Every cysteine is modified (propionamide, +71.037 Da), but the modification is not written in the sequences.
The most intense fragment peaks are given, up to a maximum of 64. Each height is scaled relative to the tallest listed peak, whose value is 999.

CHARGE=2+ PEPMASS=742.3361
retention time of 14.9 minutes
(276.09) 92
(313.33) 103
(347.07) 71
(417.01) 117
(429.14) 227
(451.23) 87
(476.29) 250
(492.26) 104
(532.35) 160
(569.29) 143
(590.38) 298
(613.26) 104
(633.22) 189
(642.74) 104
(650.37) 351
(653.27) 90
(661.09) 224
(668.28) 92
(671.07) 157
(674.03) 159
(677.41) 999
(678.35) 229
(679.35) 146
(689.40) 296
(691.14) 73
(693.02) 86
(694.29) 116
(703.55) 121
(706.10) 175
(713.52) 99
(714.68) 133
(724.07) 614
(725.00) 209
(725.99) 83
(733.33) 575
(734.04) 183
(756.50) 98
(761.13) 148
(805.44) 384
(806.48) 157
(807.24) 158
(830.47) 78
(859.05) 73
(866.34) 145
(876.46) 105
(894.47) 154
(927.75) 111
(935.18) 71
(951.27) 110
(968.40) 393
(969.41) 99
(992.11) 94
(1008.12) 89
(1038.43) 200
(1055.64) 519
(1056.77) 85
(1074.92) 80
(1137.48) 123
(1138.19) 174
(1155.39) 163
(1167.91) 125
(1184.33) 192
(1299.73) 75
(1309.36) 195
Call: LADESYQSNEATR, probability 0.99
Mods: none | Molecular formula: C60H94N18O26 | Monoisotopic mass: 1482.6587 Da | Backbone bonds with an ion: 11 of 12 | From protein: MurNAc-LAA domain-containing protein (CPZ25_009740, A0A4P9C869) | Location: 233-245 | Precursor neutral mass: 1482.658 Da
Marked peaks: y2 = 276.09, y3 = 347.07, y4 = 476.29, y5 = 590.38, y6 = 677.41, y7 = 805.44, y8 = 968.40, y9 = 1055.64, y10 = 1184.33, y11 = 1299.73, y11²⁺ = 650.37, b4 = 429.14, b7 = 807.24, b8 = 894.47, b10 = 1137.48, b12 = 1309.36, y9-NH3 = 1038.43, b8-H2O = 876.46, precursor-H2O²⁺ = 733.33, y6 isotope = 678.35, y7 isotope = 806.48, y8 isotope = 969.41, y9 isotope = 1056.77

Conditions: In terms of species, the sample is from Eubacterium maltosivorans. Sample conditions: material: cells; time: late exponential phase. The sample was digested using trypsin. Acquired on LTQ Orbitrap with CID. Fragment masses are of low resolution, good to about 0.5 m/z.